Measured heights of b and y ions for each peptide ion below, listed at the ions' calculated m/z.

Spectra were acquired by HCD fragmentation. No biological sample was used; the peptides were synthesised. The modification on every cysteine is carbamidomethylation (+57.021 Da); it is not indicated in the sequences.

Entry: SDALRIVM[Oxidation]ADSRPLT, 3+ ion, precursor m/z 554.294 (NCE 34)
573.336 / 100 "y5"
729.909 / 95 "y13++"
203.066 / 69 "b2"
759.400 / 42 "y7"
755.441 / 41 "b7"
694.390 / 38 "y12++"
688.362 / 35 "y6"
656.373 / 32 "b6"
543.289 / 31 "b5"
787.422 / 23 "y14++"
637.848 / 21 "y11++"
274.103 / 20 "b3"
906.435 / 15 "y8"
120.066 / 12 "y1"
330.202 / 10 "y3"
272.148 / 7 "b5++"
486.303 / 5 "y4"
328.690 / 4 "b6++"
666.340 / 4 "b12++"
771.409 / 4 "b14++"
902.476 / 4 "b8"
453.721 / 3 "y8++"
1005.503 / 2 "y9"
1088.541 / 2 "b10"
451.742 / 2 "b8++"
1118.587 / 2 "y10"
378.224 / 2 "b7++"
233.150 / 1 "y2"
714.867 / 1 "b13++"

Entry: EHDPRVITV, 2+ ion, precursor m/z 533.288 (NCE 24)
684.440 / 100 "y6"
267.109 / 46 "b2"
382.136 / 45 "b3"
219.134 / 38 "y2"
799.467 / 38 "y7"
474.749 / 30 "b8++"
468.767 / 29 "y8++"
424.225 / 16 "b7++"
847.442 / 12 "b7"
118.086 / 7 "y1"
948.490 / 4 "b8"
734.358 / 3 "b6"
332.218 / 2 "y3"
587.388 / 2 "y5"
367.683 / 2 "b6++"
635.290 / 1 "b5"
110.071 / 1 "H immonium"
318.148 / 1 "b5++"

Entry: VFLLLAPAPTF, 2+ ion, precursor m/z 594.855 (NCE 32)
364.187 / 100 "y3"
360.228 / 54 "b3"
166.086 / 53 "y1"
247.144 / 51 "b2"
532.277 / 26 "y5"
603.314 / 25 "y6"
267.134 / 25 "y2"
657.433 / 17 "b6"
473.312 / 15 "b4"